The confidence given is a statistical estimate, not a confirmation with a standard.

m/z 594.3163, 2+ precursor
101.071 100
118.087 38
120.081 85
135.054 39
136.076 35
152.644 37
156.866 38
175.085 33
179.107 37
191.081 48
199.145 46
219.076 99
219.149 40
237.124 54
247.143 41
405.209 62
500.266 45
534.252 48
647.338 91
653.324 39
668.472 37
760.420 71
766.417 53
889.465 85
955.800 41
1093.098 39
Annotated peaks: imm. Q 101.071; y3 405.209; y4 534.252; y5 647.338; y6 760.420; y7 889.465
First choice: IGQEIIETER - 99%
Modifications: none | Elemental formula: C50H86N14O19 | Theoretical neutral mass: 1186.6194 Da | Error: -1.1 ppm | Explained intensity: 33% | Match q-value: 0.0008 | Source protein: N-carbamoylputrescine amidase (LOC112295592, A0A7I4EY57) | Position in protein: 311-320 | Precursor neutral mass: 1186.618 Da | Stretches of unproven order: I1-Q3, T8-R10

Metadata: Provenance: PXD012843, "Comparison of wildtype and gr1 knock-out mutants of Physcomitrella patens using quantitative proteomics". Taxon: Physcomitrium patens. The sample: material: protonema; treatment: low light; mixed genotypes: wild type background (plastid roGFP2 sensor line) and gr1 knockout. Digestion protease: trypsin. MS instrument: Q Exactive | fragmentation: HCD.